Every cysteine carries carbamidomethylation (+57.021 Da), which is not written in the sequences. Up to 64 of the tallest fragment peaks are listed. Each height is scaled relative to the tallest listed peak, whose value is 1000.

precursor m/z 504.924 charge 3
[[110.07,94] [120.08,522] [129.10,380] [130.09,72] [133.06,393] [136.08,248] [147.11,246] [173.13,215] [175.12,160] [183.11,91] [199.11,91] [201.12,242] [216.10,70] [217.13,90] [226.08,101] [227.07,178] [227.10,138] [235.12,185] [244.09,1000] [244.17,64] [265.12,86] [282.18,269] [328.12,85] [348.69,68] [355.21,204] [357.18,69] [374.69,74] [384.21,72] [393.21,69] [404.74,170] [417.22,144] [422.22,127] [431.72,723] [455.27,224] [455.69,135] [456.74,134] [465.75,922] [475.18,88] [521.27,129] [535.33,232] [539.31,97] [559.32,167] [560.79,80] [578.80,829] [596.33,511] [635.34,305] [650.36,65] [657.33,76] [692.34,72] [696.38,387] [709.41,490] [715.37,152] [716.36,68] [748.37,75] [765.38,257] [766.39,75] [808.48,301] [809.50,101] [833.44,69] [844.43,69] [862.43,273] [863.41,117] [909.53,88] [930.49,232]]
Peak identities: y1 +R = 175.12, y5 = 559.32, y6 +H = 696.38, y6^2 = 348.69, y7 +H = 833.44, y7^2 = 417.22, y8 +P = 930.49, y8^2 = 465.75, y10^2 +PE = 578.80, y11^2 +L = 635.34, b2 +DQ = 244.09, b3 +L = 357.18, y4-17 = 455.27, y8-18^2 = 456.74, y9-18^2 = 521.27, b2-18 = 226.08, b2-17 = 227.07, a2 = 216.10, H immonium = 110.07
Assignment: DQLPEPHHSLSPR
Est. probability: 0.99
PTMs: none
Monoisotopic mass: 1511.7481 Da
Matched intensity: 39%
Backbone bonds with an ion: 7 of 12
Order taken from the database: D1-Q2, P4-E5, S9-P12
Another precursor seems to contribute: VTVLGHVQR, charge 2, m/z 504.80; its peaks: b2 = 201.12, y5 = 596.33, y6 = 709.41, y7 = 808.48, y8 = 909.53

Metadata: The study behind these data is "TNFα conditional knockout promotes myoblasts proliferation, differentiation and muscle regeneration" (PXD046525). The origin of the sample is Mus musculus. Conditions of this sample: material: primary myoblasts; genotype: floxed control (Tnf flox); time: 2 days differentiation; extract: cytoplasmic protein fraction. Digest: trypsin. Measured on Orbitrap Exploris 480 (HCD).